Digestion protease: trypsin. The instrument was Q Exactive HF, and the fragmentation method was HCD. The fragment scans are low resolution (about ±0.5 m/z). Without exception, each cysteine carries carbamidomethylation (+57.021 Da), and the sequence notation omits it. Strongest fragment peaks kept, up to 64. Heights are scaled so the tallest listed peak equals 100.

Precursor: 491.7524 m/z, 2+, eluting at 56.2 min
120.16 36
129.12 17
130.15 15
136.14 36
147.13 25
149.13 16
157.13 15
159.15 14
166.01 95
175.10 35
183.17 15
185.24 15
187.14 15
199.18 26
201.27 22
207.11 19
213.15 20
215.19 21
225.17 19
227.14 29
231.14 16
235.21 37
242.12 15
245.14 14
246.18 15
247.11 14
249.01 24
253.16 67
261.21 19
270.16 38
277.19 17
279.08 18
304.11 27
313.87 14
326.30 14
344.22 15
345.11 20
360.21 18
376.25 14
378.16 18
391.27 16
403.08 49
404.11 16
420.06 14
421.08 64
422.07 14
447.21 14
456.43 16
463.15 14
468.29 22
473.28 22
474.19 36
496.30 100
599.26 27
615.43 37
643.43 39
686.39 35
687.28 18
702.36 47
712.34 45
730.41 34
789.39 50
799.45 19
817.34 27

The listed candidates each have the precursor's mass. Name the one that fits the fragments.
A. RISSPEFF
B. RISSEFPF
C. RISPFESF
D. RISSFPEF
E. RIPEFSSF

(E)
Ion types: b and y; matched: 3 for A, 4 for B, 6 for C, 4 for D and 8 for E.

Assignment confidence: 0.99
Identified fragments: {"y1": 166.01, "y2": 253.16, "b2": 270.16, "b4": 496.30, "b5": 643.43, "b6": 730.41, "b7": 817.34, "b6-18": 712.34, "b7-18": 799.45, "a1": 129.12, "a2": 242.12, "immonium F": 120.16}